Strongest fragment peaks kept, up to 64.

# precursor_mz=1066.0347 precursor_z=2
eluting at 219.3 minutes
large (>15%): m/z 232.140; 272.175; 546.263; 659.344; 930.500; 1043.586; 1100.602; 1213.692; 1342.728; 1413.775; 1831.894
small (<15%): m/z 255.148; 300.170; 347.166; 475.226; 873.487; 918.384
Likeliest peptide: WISDSEAELGLGTILAQDGR
Confidence: 99%
Competing matches: none in contention
Molecular formula: C92H147N25O33 | Precursor mass error: -2.1 ppm | Protein's organism: Pseudomonas putida | Neutral mass: 2130.055 Da
Peak assignments: y2 at 232.14, a2 at 272.18, b2 at 300.17, y3 at 347.17, y4 at 475.23, y5 at 546.26, y6 at 659.34, y8 at 873.49, b8 at 918.38, y9 at 930.50, y10 at 1043.59, y11 at 1100.60, y12 at 1213.69, y13 at 1342.73, y14 at 1413.78, y18 at 1831.89

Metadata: Source organism: Pseudomonas putida KT2440. Sample details: strain: PaW85 (KT2440 isogenic); material: whole cells; genotype: truA deletion; medium: M9 glucose + casamino acids; time: mid-log phase. Digestion of the proteins employed trypsin. Spectra were acquired on LTQ Orbitrap XL.